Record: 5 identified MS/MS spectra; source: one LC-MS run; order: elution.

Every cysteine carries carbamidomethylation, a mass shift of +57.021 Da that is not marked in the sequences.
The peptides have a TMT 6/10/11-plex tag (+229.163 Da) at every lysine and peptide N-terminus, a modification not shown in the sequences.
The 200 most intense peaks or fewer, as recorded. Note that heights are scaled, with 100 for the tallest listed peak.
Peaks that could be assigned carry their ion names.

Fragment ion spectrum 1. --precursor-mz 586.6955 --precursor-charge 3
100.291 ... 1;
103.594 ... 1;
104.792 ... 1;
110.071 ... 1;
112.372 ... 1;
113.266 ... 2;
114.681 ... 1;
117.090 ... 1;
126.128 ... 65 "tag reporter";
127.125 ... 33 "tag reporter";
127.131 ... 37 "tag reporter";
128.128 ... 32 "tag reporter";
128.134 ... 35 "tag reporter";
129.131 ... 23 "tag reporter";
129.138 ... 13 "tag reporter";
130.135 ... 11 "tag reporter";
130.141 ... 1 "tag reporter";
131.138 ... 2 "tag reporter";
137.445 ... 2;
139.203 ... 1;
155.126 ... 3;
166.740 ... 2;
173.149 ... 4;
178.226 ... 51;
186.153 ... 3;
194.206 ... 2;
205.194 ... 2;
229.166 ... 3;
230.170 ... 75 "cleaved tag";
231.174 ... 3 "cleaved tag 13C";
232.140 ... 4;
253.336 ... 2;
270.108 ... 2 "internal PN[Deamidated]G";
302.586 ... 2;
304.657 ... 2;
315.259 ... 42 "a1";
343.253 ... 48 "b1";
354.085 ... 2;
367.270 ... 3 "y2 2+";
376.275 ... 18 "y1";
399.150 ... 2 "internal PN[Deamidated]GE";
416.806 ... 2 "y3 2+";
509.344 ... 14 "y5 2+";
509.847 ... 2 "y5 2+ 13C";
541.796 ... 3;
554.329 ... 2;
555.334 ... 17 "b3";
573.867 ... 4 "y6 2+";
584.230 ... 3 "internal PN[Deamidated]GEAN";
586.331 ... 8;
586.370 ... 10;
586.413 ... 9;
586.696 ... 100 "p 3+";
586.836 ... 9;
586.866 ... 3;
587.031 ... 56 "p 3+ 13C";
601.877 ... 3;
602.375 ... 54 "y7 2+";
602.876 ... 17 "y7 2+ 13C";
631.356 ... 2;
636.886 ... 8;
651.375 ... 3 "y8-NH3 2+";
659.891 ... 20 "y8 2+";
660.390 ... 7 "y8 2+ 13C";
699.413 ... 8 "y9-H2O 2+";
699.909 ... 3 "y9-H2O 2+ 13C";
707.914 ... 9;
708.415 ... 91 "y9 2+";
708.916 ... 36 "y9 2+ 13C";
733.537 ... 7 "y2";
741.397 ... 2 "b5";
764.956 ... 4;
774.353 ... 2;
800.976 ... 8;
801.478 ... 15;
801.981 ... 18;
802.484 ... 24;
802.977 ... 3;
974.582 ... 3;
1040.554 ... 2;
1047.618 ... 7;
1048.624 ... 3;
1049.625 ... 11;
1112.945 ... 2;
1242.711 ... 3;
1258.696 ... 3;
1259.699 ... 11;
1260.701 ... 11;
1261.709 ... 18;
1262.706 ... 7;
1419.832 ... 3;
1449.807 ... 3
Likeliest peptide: IPN[Deamidated]GEANVKK
Confidence: high
Explained intensity: 73% | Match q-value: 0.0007 | Protein match: Serine/threonine-protein kinase STK11 (Stk11, D4AE59) | Neutral mass: 1757.065 Da | Stretches of unproven order: A6-N7

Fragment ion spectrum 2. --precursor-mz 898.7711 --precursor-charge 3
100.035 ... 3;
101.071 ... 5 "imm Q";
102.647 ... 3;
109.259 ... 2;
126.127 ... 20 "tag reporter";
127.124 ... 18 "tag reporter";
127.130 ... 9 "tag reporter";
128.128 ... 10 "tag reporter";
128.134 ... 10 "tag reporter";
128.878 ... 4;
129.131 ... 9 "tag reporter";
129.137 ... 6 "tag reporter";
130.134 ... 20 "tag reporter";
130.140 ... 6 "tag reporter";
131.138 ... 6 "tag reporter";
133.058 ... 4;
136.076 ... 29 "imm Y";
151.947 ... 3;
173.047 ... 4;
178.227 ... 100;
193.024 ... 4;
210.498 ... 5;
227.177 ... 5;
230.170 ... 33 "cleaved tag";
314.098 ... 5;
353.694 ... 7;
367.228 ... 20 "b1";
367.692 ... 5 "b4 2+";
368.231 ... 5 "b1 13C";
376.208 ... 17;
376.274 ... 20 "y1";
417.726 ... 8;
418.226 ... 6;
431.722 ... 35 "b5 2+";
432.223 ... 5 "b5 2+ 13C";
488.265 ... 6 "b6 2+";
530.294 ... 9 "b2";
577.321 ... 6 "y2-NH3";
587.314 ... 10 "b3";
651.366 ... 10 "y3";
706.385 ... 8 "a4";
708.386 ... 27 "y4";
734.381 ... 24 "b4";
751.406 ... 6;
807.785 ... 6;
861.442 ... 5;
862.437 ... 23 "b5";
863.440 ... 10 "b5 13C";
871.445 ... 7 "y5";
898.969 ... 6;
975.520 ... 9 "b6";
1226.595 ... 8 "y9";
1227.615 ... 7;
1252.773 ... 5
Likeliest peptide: HYGFQLYQSDPSGNYGGW[Dioxidation]K
Confidence: fairly high
Explained intensity: 67% | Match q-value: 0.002 | Protein match: Proteasome subunit alpha type-4 (Psma4, P21670) | Neutral mass: 2693.291 Da | Stretches of unproven order: Y7-D10, P11-N14, G17-W18

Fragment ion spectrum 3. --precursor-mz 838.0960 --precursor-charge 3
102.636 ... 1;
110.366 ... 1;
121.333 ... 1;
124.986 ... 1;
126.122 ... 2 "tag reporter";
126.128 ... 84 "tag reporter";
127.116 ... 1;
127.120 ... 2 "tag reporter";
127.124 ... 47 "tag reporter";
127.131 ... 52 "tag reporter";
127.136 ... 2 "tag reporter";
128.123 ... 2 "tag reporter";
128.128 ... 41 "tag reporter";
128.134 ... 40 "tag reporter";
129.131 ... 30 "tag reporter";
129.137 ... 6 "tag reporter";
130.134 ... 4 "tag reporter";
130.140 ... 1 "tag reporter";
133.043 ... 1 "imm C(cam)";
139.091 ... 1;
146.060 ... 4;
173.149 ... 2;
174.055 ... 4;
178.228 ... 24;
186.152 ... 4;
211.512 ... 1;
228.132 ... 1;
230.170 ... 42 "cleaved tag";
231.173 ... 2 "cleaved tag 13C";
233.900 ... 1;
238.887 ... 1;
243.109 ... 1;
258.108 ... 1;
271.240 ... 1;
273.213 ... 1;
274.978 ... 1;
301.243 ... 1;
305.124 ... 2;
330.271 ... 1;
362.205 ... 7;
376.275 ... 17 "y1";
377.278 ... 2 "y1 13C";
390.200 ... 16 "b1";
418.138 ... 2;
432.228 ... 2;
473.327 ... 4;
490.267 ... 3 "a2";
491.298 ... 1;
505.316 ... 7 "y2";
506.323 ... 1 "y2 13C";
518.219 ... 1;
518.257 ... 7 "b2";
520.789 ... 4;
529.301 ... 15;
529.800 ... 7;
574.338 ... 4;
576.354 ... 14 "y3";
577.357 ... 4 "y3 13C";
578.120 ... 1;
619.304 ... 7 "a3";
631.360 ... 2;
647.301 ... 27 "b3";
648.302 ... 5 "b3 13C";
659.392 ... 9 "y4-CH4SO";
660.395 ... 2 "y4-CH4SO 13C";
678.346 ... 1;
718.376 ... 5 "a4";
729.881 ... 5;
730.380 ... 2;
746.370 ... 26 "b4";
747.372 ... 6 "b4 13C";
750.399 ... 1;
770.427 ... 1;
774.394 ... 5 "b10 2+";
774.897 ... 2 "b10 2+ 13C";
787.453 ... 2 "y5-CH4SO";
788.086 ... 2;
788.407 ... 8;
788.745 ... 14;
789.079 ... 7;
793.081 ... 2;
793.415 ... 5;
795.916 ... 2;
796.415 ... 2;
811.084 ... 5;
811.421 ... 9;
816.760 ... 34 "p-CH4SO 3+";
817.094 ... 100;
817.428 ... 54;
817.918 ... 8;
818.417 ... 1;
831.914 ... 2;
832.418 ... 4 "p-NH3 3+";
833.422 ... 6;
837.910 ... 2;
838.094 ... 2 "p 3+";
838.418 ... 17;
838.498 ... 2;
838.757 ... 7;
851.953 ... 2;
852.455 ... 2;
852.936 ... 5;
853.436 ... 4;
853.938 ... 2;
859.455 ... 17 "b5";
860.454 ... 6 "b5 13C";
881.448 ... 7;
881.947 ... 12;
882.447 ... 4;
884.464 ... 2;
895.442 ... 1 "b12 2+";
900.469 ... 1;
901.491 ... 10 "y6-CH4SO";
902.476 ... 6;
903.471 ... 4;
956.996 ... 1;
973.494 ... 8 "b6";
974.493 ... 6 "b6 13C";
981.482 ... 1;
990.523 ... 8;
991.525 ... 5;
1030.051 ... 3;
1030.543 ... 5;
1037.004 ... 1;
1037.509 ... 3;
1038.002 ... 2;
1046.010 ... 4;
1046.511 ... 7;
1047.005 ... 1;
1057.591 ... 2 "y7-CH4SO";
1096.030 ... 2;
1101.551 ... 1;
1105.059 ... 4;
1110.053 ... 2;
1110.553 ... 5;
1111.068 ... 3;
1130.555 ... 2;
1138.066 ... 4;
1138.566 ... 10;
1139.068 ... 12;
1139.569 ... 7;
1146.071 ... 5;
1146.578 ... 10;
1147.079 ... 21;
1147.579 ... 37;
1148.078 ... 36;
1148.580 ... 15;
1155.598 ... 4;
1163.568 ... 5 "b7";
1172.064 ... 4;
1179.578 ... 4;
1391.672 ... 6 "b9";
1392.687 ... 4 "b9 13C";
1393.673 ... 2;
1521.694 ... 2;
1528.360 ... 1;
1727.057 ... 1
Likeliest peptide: CQEVINW[Trp->Kynurenin]LDRNQM[Oxidation]AEK
Confidence: fairly high
Explained intensity: 49% | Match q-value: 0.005 | Protein match: Heat shock-related 70 kDa protein 2 (Hspa2, P14659) | Neutral mass: 2511.266 Da | Stretches of unproven order: L8-D9, N11-Q12

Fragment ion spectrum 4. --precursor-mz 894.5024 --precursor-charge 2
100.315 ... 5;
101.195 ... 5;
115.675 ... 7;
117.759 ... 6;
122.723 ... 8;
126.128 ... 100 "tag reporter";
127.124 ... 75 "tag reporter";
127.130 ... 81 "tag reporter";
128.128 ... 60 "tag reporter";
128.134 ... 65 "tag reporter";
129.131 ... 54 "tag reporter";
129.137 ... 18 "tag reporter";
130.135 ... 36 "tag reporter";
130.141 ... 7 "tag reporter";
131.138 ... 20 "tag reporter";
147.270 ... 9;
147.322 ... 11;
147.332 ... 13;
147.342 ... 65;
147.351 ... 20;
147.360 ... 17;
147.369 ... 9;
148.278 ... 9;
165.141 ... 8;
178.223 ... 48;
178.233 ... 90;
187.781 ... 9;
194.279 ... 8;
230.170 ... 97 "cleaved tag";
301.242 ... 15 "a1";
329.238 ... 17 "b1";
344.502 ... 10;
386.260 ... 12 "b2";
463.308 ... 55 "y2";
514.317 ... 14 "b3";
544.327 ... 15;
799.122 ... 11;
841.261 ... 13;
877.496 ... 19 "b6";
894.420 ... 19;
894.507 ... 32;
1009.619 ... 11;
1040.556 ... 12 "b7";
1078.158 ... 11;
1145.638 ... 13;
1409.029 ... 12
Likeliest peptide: VGQYSLYIGN[Deamidated]SK
Confidence: fairly high
Explained intensity: 60% | Neutral mass: 1786.990 Da | Stretches of unproven order: Y4-L6, I8-N10, S11-K12

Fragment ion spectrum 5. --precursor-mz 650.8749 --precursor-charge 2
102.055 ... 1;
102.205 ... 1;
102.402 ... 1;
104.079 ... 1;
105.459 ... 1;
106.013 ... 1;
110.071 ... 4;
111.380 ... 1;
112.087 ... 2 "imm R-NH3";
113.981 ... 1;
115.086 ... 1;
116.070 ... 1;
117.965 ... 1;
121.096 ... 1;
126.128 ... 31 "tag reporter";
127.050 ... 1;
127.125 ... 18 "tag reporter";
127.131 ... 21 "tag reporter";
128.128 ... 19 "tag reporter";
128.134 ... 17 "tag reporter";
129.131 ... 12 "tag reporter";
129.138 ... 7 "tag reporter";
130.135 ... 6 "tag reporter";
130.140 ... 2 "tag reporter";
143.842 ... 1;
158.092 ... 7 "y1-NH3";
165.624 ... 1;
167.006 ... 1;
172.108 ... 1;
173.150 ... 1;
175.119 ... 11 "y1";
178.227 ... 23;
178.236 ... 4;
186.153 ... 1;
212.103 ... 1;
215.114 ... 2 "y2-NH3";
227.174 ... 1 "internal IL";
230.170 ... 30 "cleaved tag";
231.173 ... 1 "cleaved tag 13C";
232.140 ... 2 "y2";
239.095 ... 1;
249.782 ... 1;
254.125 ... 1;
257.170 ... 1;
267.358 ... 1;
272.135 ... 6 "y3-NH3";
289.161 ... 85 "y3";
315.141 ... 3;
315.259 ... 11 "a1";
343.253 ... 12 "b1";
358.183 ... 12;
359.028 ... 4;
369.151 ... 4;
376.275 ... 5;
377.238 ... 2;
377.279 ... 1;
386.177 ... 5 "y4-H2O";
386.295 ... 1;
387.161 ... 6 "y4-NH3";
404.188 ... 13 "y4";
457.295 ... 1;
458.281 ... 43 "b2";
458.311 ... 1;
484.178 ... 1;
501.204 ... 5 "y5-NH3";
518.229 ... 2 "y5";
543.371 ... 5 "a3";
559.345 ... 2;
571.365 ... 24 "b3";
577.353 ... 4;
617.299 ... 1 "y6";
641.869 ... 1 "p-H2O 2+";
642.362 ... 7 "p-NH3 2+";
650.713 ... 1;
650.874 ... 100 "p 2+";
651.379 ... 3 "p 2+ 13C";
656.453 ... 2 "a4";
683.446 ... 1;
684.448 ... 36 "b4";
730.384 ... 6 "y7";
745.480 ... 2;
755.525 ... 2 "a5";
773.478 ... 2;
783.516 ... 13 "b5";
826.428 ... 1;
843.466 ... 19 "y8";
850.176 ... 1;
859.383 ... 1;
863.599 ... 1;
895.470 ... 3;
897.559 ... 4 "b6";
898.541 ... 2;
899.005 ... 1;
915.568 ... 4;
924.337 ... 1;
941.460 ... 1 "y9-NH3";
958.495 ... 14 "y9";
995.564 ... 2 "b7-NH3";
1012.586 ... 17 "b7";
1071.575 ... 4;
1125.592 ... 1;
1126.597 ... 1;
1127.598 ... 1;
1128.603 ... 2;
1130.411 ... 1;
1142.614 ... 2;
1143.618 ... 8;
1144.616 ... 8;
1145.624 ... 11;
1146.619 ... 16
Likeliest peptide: IDILVNN[Deamidated]GGR
Confidence: high
Explained intensity: 79% | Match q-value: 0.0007 | Protein match: Dehydrogenase/reductase 7 (Dhrs7, D4A0T8) | Neutral mass: 1299.735 Da | Stretches of unproven order: none

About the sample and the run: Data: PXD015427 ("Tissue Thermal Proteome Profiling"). Sample origin: Rattus norvegicus. Proteolysis was carried out with trypsin. Which instrument and fragmentation? Q Exactive and HCD.